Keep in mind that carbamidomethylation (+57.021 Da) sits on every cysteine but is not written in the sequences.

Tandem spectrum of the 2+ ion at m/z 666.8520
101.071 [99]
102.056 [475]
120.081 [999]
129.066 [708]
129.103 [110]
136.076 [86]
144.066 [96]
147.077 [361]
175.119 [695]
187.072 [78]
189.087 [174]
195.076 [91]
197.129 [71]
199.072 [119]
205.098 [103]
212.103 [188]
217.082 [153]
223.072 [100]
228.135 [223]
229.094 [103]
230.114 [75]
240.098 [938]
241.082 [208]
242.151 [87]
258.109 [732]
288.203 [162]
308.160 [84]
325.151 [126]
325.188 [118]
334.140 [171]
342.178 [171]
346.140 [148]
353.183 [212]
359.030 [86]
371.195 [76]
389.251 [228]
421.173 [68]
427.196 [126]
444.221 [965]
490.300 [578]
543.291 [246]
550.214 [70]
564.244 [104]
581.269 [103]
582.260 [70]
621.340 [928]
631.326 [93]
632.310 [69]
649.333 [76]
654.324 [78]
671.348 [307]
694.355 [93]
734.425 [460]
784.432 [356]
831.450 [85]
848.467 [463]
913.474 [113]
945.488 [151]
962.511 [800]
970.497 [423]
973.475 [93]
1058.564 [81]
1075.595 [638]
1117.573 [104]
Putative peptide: EQLNNLMTTLR
Probability: 99%
PTMs: none | Calculated mass: 1331.6867 Da | Intensity explained: 54% | Backbone bonds with an ion: 9 of 10 | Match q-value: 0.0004 | Neutral mass: 1331.689 Da | Order taken from the database: E1-Q2
Assigned peaks:
101.071 → immonium Q
102.056 → a1
175.119 → y1
228.135 → internal LN
229.094 → internal NN
230.114 → a2
240.098 → b2-H2O
241.082 → b2-NH3
242.151 → internal QL
258.109 → b2
288.203 → y2
342.178 → internal LNN
353.183 → b3-H2O
371.195 → b3
389.251 → y3
490.300 → y4
581.269 → b5-H2O
621.340 → y5
694.355 → b6-H2O
734.425 → y6
848.467 → y7
945.488 → y8-NH3
962.511 → y8
1058.564 → y9-NH3
1075.595 → y9

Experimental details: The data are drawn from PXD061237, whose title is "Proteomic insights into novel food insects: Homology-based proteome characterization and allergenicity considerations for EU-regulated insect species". Sample conditions: material: dried whole insect powder. Digest: trypsin. MS/MS acquired on Q Exactive HF.